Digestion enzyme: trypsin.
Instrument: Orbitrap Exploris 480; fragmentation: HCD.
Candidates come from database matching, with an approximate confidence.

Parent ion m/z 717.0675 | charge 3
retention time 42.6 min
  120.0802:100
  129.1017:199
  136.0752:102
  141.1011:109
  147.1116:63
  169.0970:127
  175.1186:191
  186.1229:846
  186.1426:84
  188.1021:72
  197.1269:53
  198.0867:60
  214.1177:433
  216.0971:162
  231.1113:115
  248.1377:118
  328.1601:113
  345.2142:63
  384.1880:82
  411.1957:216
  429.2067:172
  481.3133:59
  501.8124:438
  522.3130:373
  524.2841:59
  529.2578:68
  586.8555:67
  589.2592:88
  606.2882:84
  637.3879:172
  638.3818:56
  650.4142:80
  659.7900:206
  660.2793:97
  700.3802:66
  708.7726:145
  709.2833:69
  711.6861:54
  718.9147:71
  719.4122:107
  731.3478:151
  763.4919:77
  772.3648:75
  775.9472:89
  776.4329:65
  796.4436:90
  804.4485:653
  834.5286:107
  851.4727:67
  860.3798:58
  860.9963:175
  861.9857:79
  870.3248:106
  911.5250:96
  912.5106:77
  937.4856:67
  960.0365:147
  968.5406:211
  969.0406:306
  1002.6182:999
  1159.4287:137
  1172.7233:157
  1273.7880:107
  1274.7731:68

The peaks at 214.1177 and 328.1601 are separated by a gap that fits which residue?
Peak-to-peak difference 114.0424; matches asparagine (N), residue mass 114.0429.

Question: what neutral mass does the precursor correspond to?
M = (m/z − 1.00728) × 3 = 2148.181 Da.

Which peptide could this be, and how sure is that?
NVNTIGNYTGLPAALKPLHR
Match probability: 99%

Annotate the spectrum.
175.1186 -> y1, 522.3130 -> y4, 650.4142 -> y5, 763.4919 -> y6, 834.5286 -> y7, 1002.6182 -> y9, 501.8124 -> y9(2+), 1172.7233 -> y11, 637.3879 -> y12(2+), 718.9147 -> y13(2+), 775.9472 -> y14(2+), 804.4485 -> y15(2+), 860.9963 -> y16(2+), 911.5250 -> y17(2+), 968.5406 -> y18(2+), 214.1177 -> b2, 328.1601 -> b3, 429.2067 -> b4, 960.0365 -> y18-NH3(2+), 411.1957 -> b4-H2O, 524.2841 -> b5-H2O, 186.1229 -> a2, 141.1011 -> int PA-CO, 169.0970 -> int PA, 188.1021 -> int NT-CO, 198.0867 -> int NT-H2O, 216.0971 -> int NT, 481.3133 -> int PAALK, 136.0752 -> immonium Y, 719.4122 -> y13(2+) M+1, 969.0406 -> y18(2+) M+1

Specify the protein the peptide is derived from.
ANK_REP_REGION domain-containing protein (CELE_F45F2.10, Q22974), residues 290 to 309.